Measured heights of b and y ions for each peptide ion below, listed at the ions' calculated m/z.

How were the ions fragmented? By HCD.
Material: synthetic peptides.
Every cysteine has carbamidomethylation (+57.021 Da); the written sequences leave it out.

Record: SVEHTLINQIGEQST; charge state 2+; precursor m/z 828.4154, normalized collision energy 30
120.066 174 y_1+
187.108 54 b_2+
207.098 241 y_2+
335.156 371 y_3+
390.716 14 b_7++
447.738 127 b_8++
453.209 234 b_4+
464.199 34 y_4+
511.767 463 b_9++
521.220 102 y_5+
554.257 505 b_5+
568.309 84 b_10++
596.820 65 b_11++
634.304 170 y_6+
661.341 48 b_12++
667.341 731 b_6+
725.370 19 b_13++
768.886 60 b_14++
780.425 866 b_7+
894.468 369 b_8+
1022.527 999 b_9+
1135.611 704 b_10+
1192.632 215 b_11+
1321.675 342 b_12+
1449.733 80 b_13+
1469.723 8 y_13+

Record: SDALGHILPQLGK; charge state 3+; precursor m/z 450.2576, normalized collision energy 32
147.113 177 y_1+
203.066 810 b_2+
204.134 513 y_2+
271.668 76 y_5++
274.103 157 b_3+
291.138 14 b_6++
317.218 380 y_3+
445.277 74 y_4+
453.282 359 y_8++
481.793 350 y_9++
538.335 163 y_10++
542.330 999 y_5+
573.853 318 y_11++
581.268 106 b_6+
631.367 162 y_12++
655.414 474 y_6+
694.352 70 b_7+
768.498 356 y_7+
807.436 24 b_8+
905.557 34 y_8+
962.578 110 y_9+

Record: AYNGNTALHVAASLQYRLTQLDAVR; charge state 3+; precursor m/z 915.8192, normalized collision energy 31
175.119 480 y_1+
235.108 128 b_2+
345.224 289 y_3+
692.300 107 b_7+
756.384 77 b_15++
781.936 113 y_13++
817.455 230 y_14++
852.973 612 y_15++
902.507 412 y_16++
915.526 999 y_8+
971.037 739 y_17++
1027.579 428 y_18++
1063.097 273 y_19++
1113.621 212 y_20++
1170.643 118 y_21++
1199.153 177 y_22++
1256.175 143 y_23++

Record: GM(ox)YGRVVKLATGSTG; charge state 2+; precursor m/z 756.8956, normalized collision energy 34
177.087 534 y_2+
205.064 374 b_2+
264.119 185 y_3+
390.197 64 b_7++
422.188 328 y_5+
454.245 53 b_8++
493.225 238 y_6+
510.787 203 b_9++
546.305 158 b_10++
581.250 179 b_5+
596.829 65 b_11++
625.340 80 b_12++
654.867 122 y_13++
668.856 126 b_13++
680.318 181 b_6+
734.404 173 y_8+
779.387 999 b_7+
907.482 427 b_8+
1020.566 375 b_9+
1091.603 406 b_10+
1145.664 68 y_12+
1308.727 103 y_13+

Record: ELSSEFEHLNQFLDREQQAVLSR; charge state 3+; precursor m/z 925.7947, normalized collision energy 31
175.119 277 y_1+
243.134 329 b_2+
262.151 57 y_2+
330.166 85 b_3+
375.235 77 y_3+
417.198 44 b_4+
474.303 37 y_4+
543.804 491 y_9++
545.341 59 y_5+
546.241 122 b_5+
601.318 120 y_10++
657.860 91 y_11++
673.399 65 y_6+
693.309 47 b_6+
731.394 157 y_12++
795.423 137 y_13++
801.458 90 y_7+
822.352 45 b_7+
852.445 861 y_14++
908.987 740 y_15++
930.500 83 y_8+
959.411 125 b_8+
977.516 999 y_16++
987.963 43 b_16++
1042.038 640 y_17++
1072.495 72 b_9+
1086.601 125 y_9+
1115.572 699 y_18++
1151.540 56 b_19++
1180.093 237 y_19++
1201.075 51 b_20++
1223.609 372 y_20++
1267.125 587 y_21++
1314.596 39 b_11+

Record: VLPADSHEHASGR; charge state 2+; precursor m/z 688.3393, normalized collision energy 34
175.119 13 y_1+
213.160 42 b_2+
232.140 18 y_2+
310.213 7 b_3+
319.172 32 y_3+
390.210 51 y_4+
397.189 18 y_7++
440.705 84 y_8++
498.218 77 y_9++
527.268 115 y_5+
533.737 66 y_10++
582.263 999 y_11++
638.805 64 y_12++
656.311 79 y_6+
793.370 61 y_7+
849.410 9 b_8+
880.402 86 y_8+
995.429 63 y_9+
1066.466 47 y_10+
1163.519 231 y_11+

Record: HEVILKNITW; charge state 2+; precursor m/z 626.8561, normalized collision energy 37
205.097 342 y_1+
267.109 999 b_2+
306.145 435 y_2+
360.724 28 b_6++
366.177 579 b_3+
417.745 245 b_7++
474.287 51 b_8++
479.261 620 b_4+
524.811 21 b_9++
592.345 614 b_5+
661.367 72 y_5+
720.440 145 b_6+
774.451 43 y_6+
834.483 95 b_7+
887.535 22 y_7+
947.567 48 b_8+
986.603 19 y_8+
1048.615 9 b_9+
1115.646 11 y_9+

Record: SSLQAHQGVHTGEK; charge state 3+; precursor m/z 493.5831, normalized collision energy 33
175.071 349 b_2+
434.225 356 y_4+
496.749 504 y_9++
532.268 722 y_10++
571.283 402 y_5+
596.297 381 y_11++
652.839 999 y_12++
696.355 291 y_13++
727.373 349 y_7+

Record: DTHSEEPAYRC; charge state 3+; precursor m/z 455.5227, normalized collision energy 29
179.048 189 y_1+
217.082 37 b_2+
249.610 47 y_3++
285.611 13 b_5++
333.655 699 y_5++
335.150 129 y_2+
350.133 44 b_6++
354.141 181 b_3+
398.659 131 b_7++
441.173 100 b_4+
498.213 999 y_3+
569.250 745 y_4+
570.215 285 b_5+
666.303 560 y_5+
699.258 592 b_6+

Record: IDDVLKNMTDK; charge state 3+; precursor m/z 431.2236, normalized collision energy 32
147.113 713 y_1+
229.118 364 b_2+
262.140 356 y_2+
344.145 176 b_3+
363.187 331 y_3+
368.687 125 y_6++
425.229 308 y_7++
443.214 91 b_4+
474.763 331 y_8++
494.228 228 y_4+
532.276 347 y_9++
589.790 999 y_10++
608.271 945 y_5+
736.366 991 y_6+
849.450 841 y_7+
948.518 102 y_8+

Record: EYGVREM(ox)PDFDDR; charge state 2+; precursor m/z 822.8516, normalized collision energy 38
175.119 633 y_1+
290.146 999 y_2+
293.113 17 b_2+
350.135 208 b_3+
405.173 21 y_3+
552.241 332 y_4+
605.304 78 b_5+
676.799 11 y_11++
734.347 50 b_6+
764.321 155 y_6+

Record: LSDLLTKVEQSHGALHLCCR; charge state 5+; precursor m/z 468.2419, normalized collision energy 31
175.119 127 y_1+
201.123 531 b_2+
304.636 56 y_4++
316.150 439 b_3+
373.165 173 y_5++
375.180 166 y_9+++
404.190 66 y_10+++
429.234 87 b_4+
451.245 63 b_12+++
489.891 66 y_12+++
493.737 333 y_8++
495.180 410 y_3+
522.914 178 y_13+++
531.626 137 b_15+++
562.266 219 y_9++
565.612 611 y_14+++
599.295 999 y_15+++
605.782 244 y_10++
608.264 438 y_4+
636.989 542 y_16+++
669.811 101 y_11++
674.684 398 y_17+++
734.333 347 y_12++
740.394 170 b_14++
745.323 217 y_5+
771.461 69 b_7+
783.867 659 y_13++
847.914 131 y_14++
858.407 90 y_6+
898.438 94 y_15++
986.466 124 y_8+

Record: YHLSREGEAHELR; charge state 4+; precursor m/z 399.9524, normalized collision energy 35
175.119 776 y_1+
277.656 610 y_4++
288.203 875 y_2+
301.130 523 b_2+
313.174 228 y_5++
395.199 134 y_10+++
406.206 71 y_7++
414.214 75 b_3+
417.246 999 y_3+
432.893 446 y_11+++
478.580 284 y_12+++
486.730 98 b_8++
554.305 282 y_4+
592.294 595 y_10++
625.342 154 y_5+
648.836 584 y_11++
754.384 56 y_6+
811.406 48 y_7+
940.448 80 y_8+